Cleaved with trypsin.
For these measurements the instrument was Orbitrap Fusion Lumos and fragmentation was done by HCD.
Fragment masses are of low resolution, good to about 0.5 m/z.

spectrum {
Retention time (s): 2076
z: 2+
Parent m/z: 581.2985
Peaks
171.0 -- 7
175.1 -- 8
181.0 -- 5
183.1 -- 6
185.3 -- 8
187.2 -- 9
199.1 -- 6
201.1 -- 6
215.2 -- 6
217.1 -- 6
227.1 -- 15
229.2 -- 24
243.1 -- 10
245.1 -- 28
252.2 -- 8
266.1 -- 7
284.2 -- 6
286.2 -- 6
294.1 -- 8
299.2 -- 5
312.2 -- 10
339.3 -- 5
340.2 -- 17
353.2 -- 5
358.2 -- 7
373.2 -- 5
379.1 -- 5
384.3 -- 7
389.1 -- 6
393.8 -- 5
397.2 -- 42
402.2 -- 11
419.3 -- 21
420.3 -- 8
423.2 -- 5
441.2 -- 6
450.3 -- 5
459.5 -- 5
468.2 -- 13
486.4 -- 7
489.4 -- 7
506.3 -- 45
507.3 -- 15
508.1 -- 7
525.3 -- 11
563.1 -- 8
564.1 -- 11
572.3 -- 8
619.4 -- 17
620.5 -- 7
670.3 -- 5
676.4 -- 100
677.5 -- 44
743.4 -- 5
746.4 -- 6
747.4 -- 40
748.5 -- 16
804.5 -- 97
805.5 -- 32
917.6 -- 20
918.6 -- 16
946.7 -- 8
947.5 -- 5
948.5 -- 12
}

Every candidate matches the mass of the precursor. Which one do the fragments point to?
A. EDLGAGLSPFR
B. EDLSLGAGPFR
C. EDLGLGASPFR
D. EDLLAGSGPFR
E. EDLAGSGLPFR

Answer: A

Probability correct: 0.99
Peak assignments: 676.4: y6; 804.5: y8; 506.3: y4; 677.5: y6 isotope; 397.2: b4-H2O; 747.4: y7; 805.5: y8 isotope; 245.1: b2; 419.3: y3; 917.6: y9; 340.2: b3-H2O; 619.4: y5; 748.5: y7 isotope; 507.3: y4 isotope; 227.1: b2-H2O; 468.2: b5-H2O; 525.3: b6-H2O; 402.2: y3-NH3; 572.3: parent-H2O^2+; 175.1: y1; 420.3: y3 isotope; 486.4: b5; 620.5: y5 isotope; 489.4: y4-NH3; 358.2: b3; 217.1: a2; 459.5: y9^2+; 743.4: b8